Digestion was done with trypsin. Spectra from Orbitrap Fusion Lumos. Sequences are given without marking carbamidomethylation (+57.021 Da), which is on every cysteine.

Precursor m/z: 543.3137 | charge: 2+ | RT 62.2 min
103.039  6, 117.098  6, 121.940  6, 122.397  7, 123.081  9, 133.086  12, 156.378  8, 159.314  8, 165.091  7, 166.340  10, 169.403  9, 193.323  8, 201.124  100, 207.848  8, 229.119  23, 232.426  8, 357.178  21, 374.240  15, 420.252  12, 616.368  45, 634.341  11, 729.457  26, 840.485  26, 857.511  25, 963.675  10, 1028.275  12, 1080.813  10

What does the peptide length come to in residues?
It contains 9 residues.

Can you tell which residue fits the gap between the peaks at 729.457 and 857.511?
The observed gap, 128.054, agrees with the residue mass of glutamine (Q), 128.059.

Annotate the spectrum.
374.240 y3 +NIK, 616.368 y5 +LE, 729.457 y6 +I, 857.511 y7 +Q, 229.119 b2 +DI, 357.178 b3 +Q, 840.485 y7-NH3, 420.252 y7-H2O 2+, 201.124 a2

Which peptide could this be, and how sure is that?
DIQILENIK
Match probability: 99%

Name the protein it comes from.
leucine--tRNA ligase (PBANKA_1121700, A0A509APJ1), residues 1214 to 1222.

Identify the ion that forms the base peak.
m/z 201.124 corresponds to a2, i.e. the first 2 residues (DI), charge 1+, minus CO.